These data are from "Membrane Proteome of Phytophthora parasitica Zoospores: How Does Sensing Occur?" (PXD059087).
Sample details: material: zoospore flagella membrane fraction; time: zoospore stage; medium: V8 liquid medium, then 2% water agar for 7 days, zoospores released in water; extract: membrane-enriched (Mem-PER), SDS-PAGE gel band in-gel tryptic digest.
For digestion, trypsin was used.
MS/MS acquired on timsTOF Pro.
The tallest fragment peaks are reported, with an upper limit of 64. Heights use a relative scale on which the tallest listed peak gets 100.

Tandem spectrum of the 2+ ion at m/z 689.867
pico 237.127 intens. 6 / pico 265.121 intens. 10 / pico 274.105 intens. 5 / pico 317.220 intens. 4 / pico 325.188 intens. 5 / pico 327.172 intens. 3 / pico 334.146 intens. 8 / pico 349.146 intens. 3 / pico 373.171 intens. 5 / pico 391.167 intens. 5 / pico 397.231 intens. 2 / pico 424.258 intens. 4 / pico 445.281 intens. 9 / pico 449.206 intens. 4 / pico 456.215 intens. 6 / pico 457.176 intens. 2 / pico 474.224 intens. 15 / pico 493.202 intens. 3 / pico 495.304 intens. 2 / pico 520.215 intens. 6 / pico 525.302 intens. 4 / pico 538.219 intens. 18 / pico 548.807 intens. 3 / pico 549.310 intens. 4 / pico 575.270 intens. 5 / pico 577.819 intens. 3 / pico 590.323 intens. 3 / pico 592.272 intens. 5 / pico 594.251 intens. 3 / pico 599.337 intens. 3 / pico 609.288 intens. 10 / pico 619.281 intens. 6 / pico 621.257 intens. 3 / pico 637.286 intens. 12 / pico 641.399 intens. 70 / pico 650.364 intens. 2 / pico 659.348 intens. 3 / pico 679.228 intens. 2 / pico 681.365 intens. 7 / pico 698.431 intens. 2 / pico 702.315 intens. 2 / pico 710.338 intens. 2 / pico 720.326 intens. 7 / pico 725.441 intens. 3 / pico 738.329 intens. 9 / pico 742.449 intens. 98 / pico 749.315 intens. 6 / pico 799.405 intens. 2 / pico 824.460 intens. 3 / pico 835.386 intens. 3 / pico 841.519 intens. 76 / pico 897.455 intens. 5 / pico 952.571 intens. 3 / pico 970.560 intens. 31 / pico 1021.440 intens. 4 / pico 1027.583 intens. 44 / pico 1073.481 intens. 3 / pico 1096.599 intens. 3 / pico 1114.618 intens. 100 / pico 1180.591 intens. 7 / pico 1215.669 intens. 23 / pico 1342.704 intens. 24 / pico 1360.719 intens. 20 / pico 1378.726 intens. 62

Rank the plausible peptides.
YTSGEVTPVQVAK
Match probability: 0.99

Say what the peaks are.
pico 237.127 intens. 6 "a(2)" / pico 265.121 intens. 10 "b(2)" / pico 274.105 intens. 5 "internal SGE" / pico 317.220 intens. 4 "y(3)" / pico 325.188 intens. 5 "internal PVQ" / pico 327.172 intens. 3 "?" / pico 334.146 intens. 8 "b(3)-H2O" / pico 349.146 intens. 3 "?" / pico 373.171 intens. 5 "internal SGEV" / pico 391.167 intens. 5 "b(4)-H2O" / pico 397.231 intens. 2 "?" / pico 424.258 intens. 4 "internal PVQV" / pico 445.281 intens. 9 "y(4)" / pico 449.206 intens. 4 "?" / pico 456.215 intens. 6 "?" / pico 457.176 intens. 2 "?" / pico 474.224 intens. 15 "?" / pico 493.202 intens. 3 "?" / pico 495.304 intens. 2 "?" / pico 520.215 intens. 6 "?" / pico 525.302 intens. 4 "?" / pico 538.219 intens. 18 "b(5)" / pico 548.807 intens. 3 "y(11)-H2O^2" / pico 549.310 intens. 4 "?" / pico 575.270 intens. 5 "?" / pico 577.819 intens. 3 "?" / pico 590.323 intens. 3 "?" / pico 592.272 intens. 5 "?" / pico 594.251 intens. 3 "?" / pico 599.337 intens. 3 "y(12)-H2O^2" / pico 609.288 intens. 10 "a(6)" / pico 619.281 intens. 6 "b(6)-H2O" / pico 621.257 intens. 3 "?" / pico 637.286 intens. 12 "b(6)" / pico 641.399 intens. 70 "y(6)" / pico 650.364 intens. 2 "?" / pico 659.348 intens. 3 "?" / pico 679.228 intens. 2 "?" / pico 681.365 intens. 7 "?" / pico 698.431 intens. 2 "?" / pico 702.315 intens. 2 "?" / pico 710.338 intens. 2 "a(7)" / pico 720.326 intens. 7 "b(7)-H2O" / pico 725.441 intens. 3 "?" / pico 738.329 intens. 9 "b(7)" / pico 742.449 intens. 98 "y(7)" / pico 749.315 intens. 6 "?" / pico 799.405 intens. 2 "?" / pico 824.460 intens. 3 "?" / pico 835.386 intens. 3 "b(8)" / pico 841.519 intens. 76 "y(8)" / pico 897.455 intens. 5 "?" / pico 952.571 intens. 3 "?" / pico 970.560 intens. 31 "y(9)" / pico 1021.440 intens. 4 "?" / pico 1027.583 intens. 44 "y(10)" / pico 1073.481 intens. 3 "?" / pico 1096.599 intens. 3 "y(11)-H2O" / pico 1114.618 intens. 100 "y(11)" / pico 1180.591 intens. 7 "?" / pico 1215.669 intens. 23 "y(12)" / pico 1342.704 intens. 24 "?" / pico 1360.719 intens. 20 "?" / pico 1378.726 intens. 62 "prec"

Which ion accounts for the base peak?
Peak m/z 1114.618 -> y(11): the last 11 residues (SGEVTPVQVAK), charge 1+.